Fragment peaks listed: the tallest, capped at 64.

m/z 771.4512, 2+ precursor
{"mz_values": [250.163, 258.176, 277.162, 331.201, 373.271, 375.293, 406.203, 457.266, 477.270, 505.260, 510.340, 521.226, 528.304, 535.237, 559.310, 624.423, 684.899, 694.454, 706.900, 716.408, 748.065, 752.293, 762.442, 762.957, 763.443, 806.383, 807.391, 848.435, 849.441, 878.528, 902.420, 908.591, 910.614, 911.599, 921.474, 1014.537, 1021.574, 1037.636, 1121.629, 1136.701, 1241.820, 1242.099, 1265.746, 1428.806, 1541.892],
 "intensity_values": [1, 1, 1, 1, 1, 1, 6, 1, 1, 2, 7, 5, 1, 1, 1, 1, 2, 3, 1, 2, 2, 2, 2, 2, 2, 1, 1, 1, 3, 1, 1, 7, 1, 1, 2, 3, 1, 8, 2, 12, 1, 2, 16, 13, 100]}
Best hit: IYEVEK[hydroxyisobutyryl]AIHLLK (90%)
Modified residues: hydroxyisobutyrylation on K6
Calculated monoisotopic mass: 1540.8865 Da
Precursor error: +0.9 ppm
Cleavages seen: 7 of 11
Protein match: Large ribosomal subunit protein uL1m (Mrpl1, Q99N96)
Residues: 101-112
Protein's organism: Mus musculus
Precursor neutral mass: 1540.888 Da
Residues the ladder does not order: A7-I8, H9-K12
Peak annotations: y4 = 510.340; y6 = 694.454; y7 = 908.591; y8 = 1037.636; y9 = 1136.701; y10 = 1265.746; y11 = 1428.806; b3 = 406.203; b4 = 505.260; b6 = 848.435; b8-H2O = 1014.537; a4 = 477.270; p-H2O²⁺ = 762.442; p = 1541.892; int YEVE = 521.226; int EK[hydroxyisobutyryl]AI = 528.304

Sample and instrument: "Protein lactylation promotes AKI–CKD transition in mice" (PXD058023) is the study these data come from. The sample was obtained from Mus musculus. Experimental condition: material: kidney. Protein cleavage by trypsin. Which instrument? timsTOF Pro. Where isotope peaks gave a fragment's charge, it was converted to its singly charged m/z.